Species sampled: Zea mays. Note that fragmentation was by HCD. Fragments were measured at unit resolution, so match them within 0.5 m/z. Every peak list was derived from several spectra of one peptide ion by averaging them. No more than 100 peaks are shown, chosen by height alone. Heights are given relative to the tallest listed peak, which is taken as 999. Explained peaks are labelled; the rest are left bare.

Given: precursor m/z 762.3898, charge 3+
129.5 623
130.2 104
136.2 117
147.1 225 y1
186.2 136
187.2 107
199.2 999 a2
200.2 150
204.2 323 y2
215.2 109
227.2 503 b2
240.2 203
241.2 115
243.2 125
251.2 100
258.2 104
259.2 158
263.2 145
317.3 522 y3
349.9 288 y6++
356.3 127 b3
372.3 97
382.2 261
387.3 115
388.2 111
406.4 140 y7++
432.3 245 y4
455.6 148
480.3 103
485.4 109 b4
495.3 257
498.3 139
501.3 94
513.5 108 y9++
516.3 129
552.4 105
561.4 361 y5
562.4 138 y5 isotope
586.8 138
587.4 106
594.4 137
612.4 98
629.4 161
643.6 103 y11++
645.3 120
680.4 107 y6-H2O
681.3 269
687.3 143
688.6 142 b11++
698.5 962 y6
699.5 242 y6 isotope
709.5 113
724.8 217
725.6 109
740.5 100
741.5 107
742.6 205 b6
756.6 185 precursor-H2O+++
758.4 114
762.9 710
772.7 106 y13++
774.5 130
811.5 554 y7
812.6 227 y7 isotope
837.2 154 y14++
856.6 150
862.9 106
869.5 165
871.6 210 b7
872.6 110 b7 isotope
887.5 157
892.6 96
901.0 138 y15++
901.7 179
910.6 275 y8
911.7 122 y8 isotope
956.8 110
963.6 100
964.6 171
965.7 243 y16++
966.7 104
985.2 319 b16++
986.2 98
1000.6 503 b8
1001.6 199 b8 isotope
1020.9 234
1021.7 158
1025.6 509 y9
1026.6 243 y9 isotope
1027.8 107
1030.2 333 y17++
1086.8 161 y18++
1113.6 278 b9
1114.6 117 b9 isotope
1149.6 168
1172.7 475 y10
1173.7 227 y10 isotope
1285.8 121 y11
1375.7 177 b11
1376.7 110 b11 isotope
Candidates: {"LLEEKEEEIFDVLHEDLGK": "99%"}
Chemical formula: C102H161N23O36
Intensity explained: 58%
Backbone bonds with an ion: 18 of 18
Order taken from the database: none